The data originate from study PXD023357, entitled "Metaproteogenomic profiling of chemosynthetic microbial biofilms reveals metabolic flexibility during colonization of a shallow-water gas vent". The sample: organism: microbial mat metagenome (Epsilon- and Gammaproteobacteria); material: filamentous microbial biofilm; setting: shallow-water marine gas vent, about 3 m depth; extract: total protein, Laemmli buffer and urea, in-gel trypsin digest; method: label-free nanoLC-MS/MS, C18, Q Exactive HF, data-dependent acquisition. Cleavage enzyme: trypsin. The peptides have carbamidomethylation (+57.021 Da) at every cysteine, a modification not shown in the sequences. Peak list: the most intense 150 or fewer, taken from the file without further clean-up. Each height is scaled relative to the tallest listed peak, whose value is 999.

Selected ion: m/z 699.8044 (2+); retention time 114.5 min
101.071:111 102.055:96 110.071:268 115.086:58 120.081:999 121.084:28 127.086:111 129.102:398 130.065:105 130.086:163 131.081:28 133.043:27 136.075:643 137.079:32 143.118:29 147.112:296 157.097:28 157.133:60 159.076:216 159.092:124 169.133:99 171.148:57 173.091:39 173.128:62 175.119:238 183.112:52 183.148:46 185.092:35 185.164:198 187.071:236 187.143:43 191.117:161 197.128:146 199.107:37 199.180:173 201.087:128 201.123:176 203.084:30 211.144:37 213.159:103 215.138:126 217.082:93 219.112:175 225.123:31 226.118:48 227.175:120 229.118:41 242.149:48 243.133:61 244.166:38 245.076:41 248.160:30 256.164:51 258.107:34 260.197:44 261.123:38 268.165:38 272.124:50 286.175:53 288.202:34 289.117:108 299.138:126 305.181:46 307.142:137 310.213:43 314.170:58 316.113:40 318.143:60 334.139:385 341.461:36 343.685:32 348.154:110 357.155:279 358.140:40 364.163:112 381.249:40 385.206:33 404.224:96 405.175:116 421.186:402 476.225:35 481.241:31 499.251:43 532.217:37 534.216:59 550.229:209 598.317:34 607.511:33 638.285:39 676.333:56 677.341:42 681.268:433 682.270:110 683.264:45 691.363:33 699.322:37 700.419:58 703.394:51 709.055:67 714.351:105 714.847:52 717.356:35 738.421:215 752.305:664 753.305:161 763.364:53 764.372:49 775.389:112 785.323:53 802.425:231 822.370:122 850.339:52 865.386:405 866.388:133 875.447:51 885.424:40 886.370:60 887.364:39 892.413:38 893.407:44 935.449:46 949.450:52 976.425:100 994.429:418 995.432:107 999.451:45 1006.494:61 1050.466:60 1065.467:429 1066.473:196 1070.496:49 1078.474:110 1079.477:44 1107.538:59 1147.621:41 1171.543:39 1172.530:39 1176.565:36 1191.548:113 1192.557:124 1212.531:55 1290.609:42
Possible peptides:
1) DAFAELAMEGGCK - 0.99
PTMs: only the fixed ones
Formula: C58H91N15O21S2
Calculated mass: 1397.5955 Da
Mass error: -0.9 ppm
Matched intensity: 51%
Backbone bonds with an ion: 11 of 12
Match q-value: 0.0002
Order not shown by the fragments: D1-A2
What each peak is: 120.081 [imm(F)] | 752.305 [y7] | 681.268 [y6] | 1065.467 [y10] | 994.429 [y9] | 865.386 [y8] | 421.186 [y4] | 129.102 [y1-H2O] | 334.139 [b3] | 147.112 [y1] | 187.071 [b2] | 159.076 [a2] | 550.229 [y5] | 1066.473 [y10 13C] | 219.112 [internal AF] | 130.086 [y1-NH3] | 191.117 [internal AF-CO] | 753.305 [y7 13C] | 307.142 [y2] | 866.388 [y8 13C] | 201.087 [internal AE] | 215.138 [internal EL-CO] | 405.175 [b4] | 364.163 [y3] | 348.154 [internal FAE] | 682.270 [y6 13C] | 995.432 [y9 13C] | 976.425 [y9-H2O] | 102.055 [imm(E)] | 243.133 [internal EL] | 534.216 [b5] | 314.170 [internal AEL] | 1212.531 [y11] | 173.091 [internal AE-CO] | 532.217 [y5-H2O] | 385.206 [internal AELA] | 225.123 [internal EL-H2O] | 203.084 [internal AM] | 121.084 [imm(F) 13C] | 133.043 [imm(C(cam))]